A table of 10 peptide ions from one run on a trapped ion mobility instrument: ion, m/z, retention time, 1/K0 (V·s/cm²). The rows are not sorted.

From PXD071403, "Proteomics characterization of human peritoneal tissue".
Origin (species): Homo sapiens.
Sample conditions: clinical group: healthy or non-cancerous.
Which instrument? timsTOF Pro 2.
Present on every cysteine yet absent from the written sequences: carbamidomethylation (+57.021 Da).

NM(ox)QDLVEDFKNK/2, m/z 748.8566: 29.5 min, 1/K0 1.070
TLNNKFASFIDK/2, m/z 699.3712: 42.4 min, 1/K0 0.996
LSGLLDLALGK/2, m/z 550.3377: 70.7 min, 1/K0 0.870
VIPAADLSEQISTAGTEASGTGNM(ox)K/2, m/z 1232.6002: 50.8 min, 1/K0 1.272
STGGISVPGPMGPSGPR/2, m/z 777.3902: 37.1 min, 1/K0 0.979
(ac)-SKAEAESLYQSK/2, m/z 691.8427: 22.9 min, 1/K0 0.970
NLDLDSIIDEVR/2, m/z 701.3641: 77.8 min, 1/K0 0.969
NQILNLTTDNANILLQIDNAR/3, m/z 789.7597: 75.8 min, 1/K0 0.929
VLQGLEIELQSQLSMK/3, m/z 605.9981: 70.9 min, 1/K0 0.874
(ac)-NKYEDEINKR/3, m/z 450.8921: 18.1 min, 1/K0 0.761